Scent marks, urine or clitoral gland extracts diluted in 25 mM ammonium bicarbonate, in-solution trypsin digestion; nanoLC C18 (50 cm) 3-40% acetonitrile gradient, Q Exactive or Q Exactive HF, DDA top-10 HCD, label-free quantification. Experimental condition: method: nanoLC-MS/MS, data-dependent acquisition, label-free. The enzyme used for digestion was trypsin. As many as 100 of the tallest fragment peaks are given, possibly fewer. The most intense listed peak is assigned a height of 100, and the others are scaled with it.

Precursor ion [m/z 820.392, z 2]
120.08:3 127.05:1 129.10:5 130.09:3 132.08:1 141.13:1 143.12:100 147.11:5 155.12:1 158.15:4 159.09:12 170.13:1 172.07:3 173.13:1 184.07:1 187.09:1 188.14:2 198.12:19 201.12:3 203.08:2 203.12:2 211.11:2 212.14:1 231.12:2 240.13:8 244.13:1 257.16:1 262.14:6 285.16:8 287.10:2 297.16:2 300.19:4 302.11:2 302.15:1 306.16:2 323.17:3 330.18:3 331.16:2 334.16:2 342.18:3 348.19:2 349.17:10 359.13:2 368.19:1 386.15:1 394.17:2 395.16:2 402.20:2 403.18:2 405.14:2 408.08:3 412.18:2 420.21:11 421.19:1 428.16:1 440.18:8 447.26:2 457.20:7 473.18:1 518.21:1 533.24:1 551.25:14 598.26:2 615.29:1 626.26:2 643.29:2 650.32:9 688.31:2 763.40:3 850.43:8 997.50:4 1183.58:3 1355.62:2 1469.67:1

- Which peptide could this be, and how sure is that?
  (+57.02)-LNGDWFSIVMASDK
Probability: 0.85

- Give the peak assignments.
  - imm(F), 120.08
- y1-H2O, 129.10
- y1-NH3, 130.09
- a1, 143.12
- y1, 147.11
- imm(W), 159.09
- int NG, 172.07
- int SI-CO, 173.13
- int SI, 201.12
- int MA, 203.08
- int VM-CO, 203.12
- int VM, 231.12
- y2-H2O, 244.13
- a2, 257.16
- y2, 262.14
- b2, 285.16
- int NGD, 287.10
- int SIV, 300.19
- int DW, 302.11
- int VMA, 302.15
- int WF-CO, 306.16
- int FSI-H2O, 330.18
- y3-H2O, 331.16
- int WF, 334.16
- b3, 342.18
- int FSI, 348.19
- y3, 349.17
- int GDW, 359.13
- y4-H2O, 402.20
- int WFS-H2O, 403.18
- int MASD, 405.14
- y4, 420.21
- int WFS, 421.19
- b4-NH3, 440.18
- int FSIV, 447.26
- b4, 457.20
- int NGDW, 473.18
- y5-H2O, 533.24
- y5, 551.25
- a5, 615.29
- b5-NH3, 626.26
- b5, 643.29
- y6, 650.32
- y7, 763.40
- y8, 850.43
- y9, 997.50
- y10, 1183.58
- y12, 1355.62
- y13, 1469.67

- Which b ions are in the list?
  b2, b3, b4 and b5.